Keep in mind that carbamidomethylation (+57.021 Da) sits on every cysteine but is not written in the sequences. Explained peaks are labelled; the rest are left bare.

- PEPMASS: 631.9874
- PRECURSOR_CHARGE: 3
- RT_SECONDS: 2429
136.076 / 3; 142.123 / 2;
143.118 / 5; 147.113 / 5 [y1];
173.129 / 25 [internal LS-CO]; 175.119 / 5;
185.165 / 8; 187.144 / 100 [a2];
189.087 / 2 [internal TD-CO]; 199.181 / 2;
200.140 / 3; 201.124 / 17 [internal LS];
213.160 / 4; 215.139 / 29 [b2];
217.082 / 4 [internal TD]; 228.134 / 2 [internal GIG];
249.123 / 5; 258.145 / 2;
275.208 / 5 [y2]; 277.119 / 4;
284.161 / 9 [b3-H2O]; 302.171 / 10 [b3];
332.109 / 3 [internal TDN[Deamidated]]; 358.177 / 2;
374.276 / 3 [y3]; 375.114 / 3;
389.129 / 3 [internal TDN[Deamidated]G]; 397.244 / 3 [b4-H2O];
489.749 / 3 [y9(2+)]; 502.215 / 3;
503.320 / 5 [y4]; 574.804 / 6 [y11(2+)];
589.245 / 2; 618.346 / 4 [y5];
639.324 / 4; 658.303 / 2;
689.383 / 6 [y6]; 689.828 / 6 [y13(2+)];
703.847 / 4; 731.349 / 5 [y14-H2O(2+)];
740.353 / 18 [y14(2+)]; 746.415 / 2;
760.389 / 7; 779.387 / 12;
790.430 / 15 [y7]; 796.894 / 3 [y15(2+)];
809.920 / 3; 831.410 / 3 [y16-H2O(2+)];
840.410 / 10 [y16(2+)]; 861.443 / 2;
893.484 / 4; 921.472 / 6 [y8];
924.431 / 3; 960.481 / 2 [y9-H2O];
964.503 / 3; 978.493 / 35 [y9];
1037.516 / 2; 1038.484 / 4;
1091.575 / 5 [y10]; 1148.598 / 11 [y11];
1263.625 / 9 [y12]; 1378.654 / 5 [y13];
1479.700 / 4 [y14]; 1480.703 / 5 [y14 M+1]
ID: TLSITDN[Deamidated]GIGMTADEVKK [secure]
Modified residues: deamidation on N7
Formula: C79H136N20O31S
Error: +0.1 ppm
Backbone bonds with an ion: 16 of 17
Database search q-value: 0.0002
Source protein: Heat shock protein (htpG, P74702)
Position in protein: 74-91
Organism: Synechocystis sp.

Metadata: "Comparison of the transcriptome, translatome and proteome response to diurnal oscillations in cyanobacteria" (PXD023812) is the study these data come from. Species: Synechocystis sp. PCC 6803 substr. GT-I. Digest: trypsin. Spectra were acquired by HCD fragmentation; the instrument was Q Exactive HF.